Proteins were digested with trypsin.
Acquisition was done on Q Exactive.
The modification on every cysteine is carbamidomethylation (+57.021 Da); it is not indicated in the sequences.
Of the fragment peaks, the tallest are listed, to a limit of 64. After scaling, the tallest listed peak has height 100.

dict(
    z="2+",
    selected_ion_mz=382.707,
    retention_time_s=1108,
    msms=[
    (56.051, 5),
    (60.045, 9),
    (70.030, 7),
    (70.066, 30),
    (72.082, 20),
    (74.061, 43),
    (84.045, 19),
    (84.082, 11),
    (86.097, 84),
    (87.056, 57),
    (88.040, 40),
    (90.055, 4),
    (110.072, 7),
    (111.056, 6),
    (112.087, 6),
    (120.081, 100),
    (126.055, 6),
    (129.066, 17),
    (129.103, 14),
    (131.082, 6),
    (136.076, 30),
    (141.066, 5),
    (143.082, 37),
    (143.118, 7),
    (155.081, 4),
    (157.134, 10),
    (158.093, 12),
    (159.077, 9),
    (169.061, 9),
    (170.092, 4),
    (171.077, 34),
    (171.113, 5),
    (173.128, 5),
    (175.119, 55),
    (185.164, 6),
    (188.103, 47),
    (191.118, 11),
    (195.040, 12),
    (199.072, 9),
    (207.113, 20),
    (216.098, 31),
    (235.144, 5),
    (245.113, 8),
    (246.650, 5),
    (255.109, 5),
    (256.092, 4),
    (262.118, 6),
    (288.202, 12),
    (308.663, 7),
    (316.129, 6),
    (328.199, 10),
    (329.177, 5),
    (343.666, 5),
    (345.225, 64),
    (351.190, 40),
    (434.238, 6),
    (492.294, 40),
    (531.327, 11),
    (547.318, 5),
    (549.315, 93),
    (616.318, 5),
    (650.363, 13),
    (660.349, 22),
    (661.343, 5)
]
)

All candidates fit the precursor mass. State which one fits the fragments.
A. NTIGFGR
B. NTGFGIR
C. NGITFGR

B fits best. Ion types: b and y; matched: 5 for A, 8 for B and 2 for C.

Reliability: confident
Peak identities: [(120.081, "Imm-F"), (549.315, "y5"), (86.097, "Imm-L/I"), (345.225, "y3"), (87.056, "a1"), (175.119, "y1"), (188.103, "a2"), (74.061, "Imm-T"), (492.294, "y4"), (216.098, "b2"), (650.363, "y6"), (158.093, "y1-17"), (288.202, "y2"), (328.199, "y3-17"), (199.072, "b2-17"), (159.077, "int TG"), (143.118, "int GI-28"), (262.118, "int GFG"), (112.087, "Imm-R-17"), (131.082, "int TG-28"), (255.109, "b3-18"), (171.113, "int GI"), (141.066, "int TG-18"), (246.650, "y4(2+)"), (256.092, "b3-17")]